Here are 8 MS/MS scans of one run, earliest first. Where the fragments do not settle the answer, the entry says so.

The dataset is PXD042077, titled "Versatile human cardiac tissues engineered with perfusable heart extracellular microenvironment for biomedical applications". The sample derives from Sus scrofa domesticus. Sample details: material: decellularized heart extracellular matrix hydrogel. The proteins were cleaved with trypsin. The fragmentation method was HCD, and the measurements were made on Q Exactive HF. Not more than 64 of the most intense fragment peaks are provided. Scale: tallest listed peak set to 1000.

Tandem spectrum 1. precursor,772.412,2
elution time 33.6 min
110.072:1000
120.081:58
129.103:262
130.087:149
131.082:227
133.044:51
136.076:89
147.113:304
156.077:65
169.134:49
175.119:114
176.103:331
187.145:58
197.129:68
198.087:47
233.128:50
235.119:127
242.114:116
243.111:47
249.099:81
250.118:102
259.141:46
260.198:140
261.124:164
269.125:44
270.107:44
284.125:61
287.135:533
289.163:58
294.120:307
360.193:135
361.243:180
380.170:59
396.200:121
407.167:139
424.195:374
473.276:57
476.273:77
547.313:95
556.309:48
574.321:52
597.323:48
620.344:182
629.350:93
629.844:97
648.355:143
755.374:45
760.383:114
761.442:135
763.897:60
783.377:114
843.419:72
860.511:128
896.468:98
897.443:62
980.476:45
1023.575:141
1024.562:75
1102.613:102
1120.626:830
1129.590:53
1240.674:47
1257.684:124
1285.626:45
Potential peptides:
1. [Carbamidomethyl]-TQHPYVLTADTLK	0.75
Measured neutral mass: 1542.809 Da
Marked peaks:
147.11,y1
260.20,y2
361.24,y3
476.27,y4
547.31,y5
648.36,y6
761.44,y7
860.51,y8
1023.58,y9
1120.63,y10
1257.68,y11
629.35,y11^2
287.14,b2
424.20,b3
783.38,b6
896.47,b7
129.10,y1-H2O
130.09,y1-NH3
1102.61,y10-H2O
620.34,y11-H2O^2
269.13,b2-H2O
270.11,b2-NH3
407.17,b3-NH3
980.48,b8-NH3
131.08,a1
259.14,a2
396.20,a3
763.90,precursor-NH3^2
233.13,int(PY-CO)
235.12,int(HP)
261.12,int(PY)
360.19,int(PYV)
473.28,int(PYVL)
574.32,int(PYVLT)
110.07,imm(H)
136.08,imm(Y)

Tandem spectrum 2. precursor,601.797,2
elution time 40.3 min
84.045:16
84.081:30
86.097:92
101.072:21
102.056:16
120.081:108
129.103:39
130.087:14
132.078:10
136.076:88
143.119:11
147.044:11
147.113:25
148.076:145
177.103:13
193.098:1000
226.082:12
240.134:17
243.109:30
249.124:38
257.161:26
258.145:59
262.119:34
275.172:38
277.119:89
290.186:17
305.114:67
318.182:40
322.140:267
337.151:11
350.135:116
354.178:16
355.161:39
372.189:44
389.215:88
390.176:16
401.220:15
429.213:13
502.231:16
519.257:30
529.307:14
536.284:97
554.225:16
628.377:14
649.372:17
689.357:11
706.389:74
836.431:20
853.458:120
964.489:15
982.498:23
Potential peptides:
1. [Carbamidomethyl]-YEFGIFNQK	0.85
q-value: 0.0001; Measured neutral mass: 1201.579 Da; Order not shown by the fragments: none
Marked peaks:
147.11,y1
275.17,y2
389.22,y3
536.28,y4
649.37,y5
706.39,y6
853.46,y7
982.50,y8
350.14,b2
554.23,b4
129.10,y1-H2O
130.09,y1-NH3
257.16,y2-H2O
258.15,y2-NH3
372.19,y3-NH3
519.26,y4-NH3
689.36,y6-NH3
836.43,y7-NH3
964.49,y8-H2O
193.10,a1
322.14,a2
243.11,int(NQ)
249.12,int(EF-CO)
262.12,int(FN)
277.12,int(EF)
318.18,int(FGI)
390.18,int(FNQ)
84.05,imm(E-H2O)
84.08,imm(K-NH3)
86.10,imm(L/I)
101.07,imm(Q)
102.06,imm(E)
120.08,imm(F)
136.08,imm(Y)

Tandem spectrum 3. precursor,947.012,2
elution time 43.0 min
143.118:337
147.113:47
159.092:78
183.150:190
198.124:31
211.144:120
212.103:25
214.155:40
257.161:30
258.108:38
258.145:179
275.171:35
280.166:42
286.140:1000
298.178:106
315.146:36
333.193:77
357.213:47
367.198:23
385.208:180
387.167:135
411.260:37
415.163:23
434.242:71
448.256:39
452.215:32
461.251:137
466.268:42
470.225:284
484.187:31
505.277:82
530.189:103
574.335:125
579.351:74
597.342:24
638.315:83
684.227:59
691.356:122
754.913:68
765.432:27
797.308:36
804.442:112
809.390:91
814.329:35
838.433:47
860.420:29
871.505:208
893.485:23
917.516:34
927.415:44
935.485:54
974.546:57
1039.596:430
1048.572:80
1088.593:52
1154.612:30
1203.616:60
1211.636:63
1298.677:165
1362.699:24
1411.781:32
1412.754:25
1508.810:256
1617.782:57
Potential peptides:
1. [Carbamidomethyl]-LDVPISGDPAPTVIWQK	0.65
Measured neutral mass: 1892.009 Da
Marked peaks:
147.11,y1
275.17,y2
461.25,y3
574.34,y4
871.51,y7
1039.60,y9
1154.61,y10
1211.64,y11
1298.68,y12
1508.81,y14
754.91,y14^2
804.44,y15^2
286.14,b2
385.21,b3
257.16,y2-H2O
367.20,b3-H2O
143.12,a1
258.15,a2
357.21,a3
183.15,int(PI-CO)
211.14,int(PI)
280.17,int(PIS-H2O)
298.18,int(PIS)
315.15,int(WQ)
411.26,int(PTVI)
466.27,int(PAPTV)
470.23,int(PISGD)
579.35,int(PAPTVI)
597.34,int(PTVIW)
159.09,imm(W)

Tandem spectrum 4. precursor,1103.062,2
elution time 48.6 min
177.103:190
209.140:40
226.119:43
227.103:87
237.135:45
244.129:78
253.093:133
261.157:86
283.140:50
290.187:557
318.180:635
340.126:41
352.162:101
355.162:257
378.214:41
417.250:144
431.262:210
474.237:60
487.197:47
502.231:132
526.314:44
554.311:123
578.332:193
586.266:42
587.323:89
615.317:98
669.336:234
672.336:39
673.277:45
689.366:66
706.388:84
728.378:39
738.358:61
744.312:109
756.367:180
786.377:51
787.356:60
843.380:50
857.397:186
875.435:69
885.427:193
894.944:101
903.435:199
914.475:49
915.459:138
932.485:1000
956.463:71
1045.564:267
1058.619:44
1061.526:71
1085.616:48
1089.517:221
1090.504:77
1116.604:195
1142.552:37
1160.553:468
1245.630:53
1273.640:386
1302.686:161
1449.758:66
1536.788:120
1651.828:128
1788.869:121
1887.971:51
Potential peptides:
1. [Carbamidomethyl]-FLVHDSFWALPEQFLGNK	0.75
Measured neutral mass: 2204.109 Da
Marked peaks:
261.16,y2
431.26,y4
578.33,y5
706.39,y6
932.49,y8
1045.56,y9
1116.60,y10
1302.69,y11
1449.76,y12
1536.79,y13
1651.83,y14
1788.87,y15
894.94,y15^2
318.18,b2
417.25,b3
554.31,b4
669.34,b5
756.37,b6
903.44,b7
1089.52,b8
1160.55,b9
1273.64,b10
244.13,y2-NH3
689.37,y6-NH3
914.48,y8-H2O
915.46,y8-NH3
738.36,b6-H2O
885.43,b7-H2O
1142.55,b9-H2O
177.10,a1
290.19,a2
526.31,a4
728.38,a6
1061.53,a8
209.14,int(VH-CO)
227.10,int(PE)
237.14,int(VH)
253.09,int(HD)
340.13,int(HDS)
352.16,int(VHD)
355.16,int(PEQ)
487.20,int(HDSF)
502.23,int(PEQF)
615.32,int(PEQFL)
672.34,int(PEQFLG)

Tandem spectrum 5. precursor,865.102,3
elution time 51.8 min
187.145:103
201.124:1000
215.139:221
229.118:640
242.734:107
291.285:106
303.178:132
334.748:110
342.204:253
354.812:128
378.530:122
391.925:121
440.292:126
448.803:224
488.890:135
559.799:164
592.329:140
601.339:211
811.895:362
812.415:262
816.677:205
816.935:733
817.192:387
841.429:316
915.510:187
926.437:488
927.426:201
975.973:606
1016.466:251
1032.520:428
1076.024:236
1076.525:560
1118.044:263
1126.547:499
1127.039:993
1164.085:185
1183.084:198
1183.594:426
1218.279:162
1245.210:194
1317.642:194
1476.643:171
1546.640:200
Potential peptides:
1. DIITSIVNDLH[Carbamidomethyl]IWENNC[Carbamidomethyl]PVGAR	0.35
Measured neutral mass: 2592.284 Da
Marked peaks:
303.18,y3
1016.47,y9
811.90,y13^2
926.44,y15^2
975.97,y16^2
1032.52,y17^2
1076.02,y18^2
1126.55,y19^2
1183.08,y20^2
229.12,b2
342.20,b3
1118.04,y19-NH3^2
201.12,a2
187.15,int(IT-CO)
215.14,int(IT)
1076.53,y18^2 isotope
1183.59,y20^2 isotope

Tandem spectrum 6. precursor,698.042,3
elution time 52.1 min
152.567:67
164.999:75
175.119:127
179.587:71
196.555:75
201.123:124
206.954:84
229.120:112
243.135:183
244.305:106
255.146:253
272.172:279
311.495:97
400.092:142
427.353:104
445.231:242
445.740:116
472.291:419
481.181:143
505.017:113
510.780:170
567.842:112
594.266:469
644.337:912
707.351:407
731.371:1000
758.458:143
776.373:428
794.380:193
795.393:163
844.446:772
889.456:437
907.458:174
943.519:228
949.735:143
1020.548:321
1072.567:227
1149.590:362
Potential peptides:
1. [Carbamidomethyl]-DGHNLISLLEVLSGDSLPR	0.50
2. DGH[Carbamidomethyl]NLISLLEVLSGDSLPR	0.20
Measured neutral mass: 2091.104 Da
Marked peaks (first sequence):
175.12,y1
272.17,y2
472.29,y4
644.34,y6
731.37,y7
844.45,y8
943.52,y9
1072.57,y10
481.18,b4
594.27,b5
707.35,b6
794.38,b7
907.46,b8
1020.55,b9
510.78,b9^2
1149.59,b10
255.15,y2-NH3
776.37,b7-H2O
889.46,b8-H2O
445.23,b8-H2O^2
201.12,int(IS)
229.12,int(EV)
243.14,int(LE)

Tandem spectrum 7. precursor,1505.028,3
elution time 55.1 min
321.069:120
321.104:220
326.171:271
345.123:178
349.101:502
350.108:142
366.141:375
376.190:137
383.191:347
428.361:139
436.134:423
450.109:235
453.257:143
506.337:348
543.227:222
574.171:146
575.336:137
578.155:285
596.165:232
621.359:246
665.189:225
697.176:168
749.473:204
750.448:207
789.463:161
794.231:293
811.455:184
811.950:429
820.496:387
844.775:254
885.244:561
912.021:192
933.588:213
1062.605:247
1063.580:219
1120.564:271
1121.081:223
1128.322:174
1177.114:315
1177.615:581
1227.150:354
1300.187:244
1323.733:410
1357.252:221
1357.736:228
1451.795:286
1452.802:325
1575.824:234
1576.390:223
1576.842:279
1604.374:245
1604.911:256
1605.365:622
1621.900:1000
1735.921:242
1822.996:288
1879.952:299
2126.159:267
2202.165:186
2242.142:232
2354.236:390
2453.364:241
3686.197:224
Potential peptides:
1. [Carbamidomethyl]-MC[Carbamidomethyl]SC[Carbamidomethyl]C[Carbamidomethyl]EC[Carbamidomethyl]TC[Carbamidomethyl]GPIDILFVLDSSESIGLQNFEIAKDFIVK	0.40
Measured neutral mass: 4512.062 Da
Marked peaks:
506.34,y4
621.36,y5
820.50,y7
933.59,y8
1323.73,y11
1451.80,y12
1621.90,y14
811.46,y14^2
1120.56,y20^2
1177.11,y21^2
1300.19,y23^2
1604.37,y29^2
349.10,b2
436.13,b3
596.17,b4
885.24,b6
578.16,b4-H2O
1128.32,b8-H2O
321.10,a2
326.17,int(PID)
376.19,int(DFI)
383.19,int(GPID)
450.11,int(C[Carbamidomethyl]C[Carbamidomethyl]E)
1177.62,y21^2 isotope
1452.80,y12 isotope

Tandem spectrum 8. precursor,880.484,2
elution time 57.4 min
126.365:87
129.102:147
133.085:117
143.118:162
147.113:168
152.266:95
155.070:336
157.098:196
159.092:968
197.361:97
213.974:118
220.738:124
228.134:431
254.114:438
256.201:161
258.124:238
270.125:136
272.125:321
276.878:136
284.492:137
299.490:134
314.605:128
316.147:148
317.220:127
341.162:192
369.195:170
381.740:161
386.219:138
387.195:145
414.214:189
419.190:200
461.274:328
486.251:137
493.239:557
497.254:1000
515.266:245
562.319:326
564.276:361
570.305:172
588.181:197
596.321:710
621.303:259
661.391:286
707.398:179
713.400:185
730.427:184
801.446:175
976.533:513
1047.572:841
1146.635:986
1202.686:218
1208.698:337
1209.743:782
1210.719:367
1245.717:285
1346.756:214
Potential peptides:
1. [Carbamyl]-LAWTVVASEVVTNSLK	0.85
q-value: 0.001; Measured neutral mass: 1758.953 Da; Order not shown by the fragments: S8-V10, N13-L15
Marked peaks:
147.11,y1
461.27,y4
562.32,y5
661.39,y6
976.53,y9
1047.57,y10
1146.64,y11
1245.72,y12
1346.76,y13
157.10,b1
228.13,b2
414.21,b3
515.27,b4
713.40,b6
497.25,b4-H2O
596.32,b5-H2O
129.10,a1
386.22,a3
258.12,int(AW)
159.09,imm(W)